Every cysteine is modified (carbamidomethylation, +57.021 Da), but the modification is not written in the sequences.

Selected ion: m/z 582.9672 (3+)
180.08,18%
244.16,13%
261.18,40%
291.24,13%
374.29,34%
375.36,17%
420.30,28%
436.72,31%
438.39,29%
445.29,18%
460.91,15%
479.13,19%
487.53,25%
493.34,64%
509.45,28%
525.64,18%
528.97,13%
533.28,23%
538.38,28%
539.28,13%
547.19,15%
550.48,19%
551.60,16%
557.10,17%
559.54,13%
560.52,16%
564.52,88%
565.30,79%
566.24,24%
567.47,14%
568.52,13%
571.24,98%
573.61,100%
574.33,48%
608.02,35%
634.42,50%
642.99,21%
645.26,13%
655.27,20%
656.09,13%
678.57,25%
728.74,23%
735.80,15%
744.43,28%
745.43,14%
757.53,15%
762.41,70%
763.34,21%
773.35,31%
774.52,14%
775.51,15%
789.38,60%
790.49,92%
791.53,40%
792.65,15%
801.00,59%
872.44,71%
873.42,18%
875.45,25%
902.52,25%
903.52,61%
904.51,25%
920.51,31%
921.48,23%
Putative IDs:
1. SGNDASLQVIQTLEGSK (99%)
Mods: none
Calculated mass: 1745.8796 Da
Precursor error: +0.1 ppm
Matched intensity: 34%
Identified fragments:
291.24 y3
374.29 b4
420.30 y4
436.72 b9++
438.39 y8++
445.29 b5
493.34 b10++
533.28 y5
608.02 b12++
634.42 y6
645.26 b7
744.43 y7-H2O
757.53 b15++
762.41 y7
763.34 y7 M+1
773.35 b8
774.52 b8 M+1
801.00 b16++
872.44 b9
873.42 b9 M+1
875.45 y8

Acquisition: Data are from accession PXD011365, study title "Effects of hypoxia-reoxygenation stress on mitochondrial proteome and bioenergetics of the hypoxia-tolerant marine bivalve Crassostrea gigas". This one is from Magallana gigas. Sample conditions: material: gill mitochondria; extract: phosphoprotein-enriched mitochondrial proteins. Digested with trypsin. Expect fragment mass errors of up to 0.5 m/z.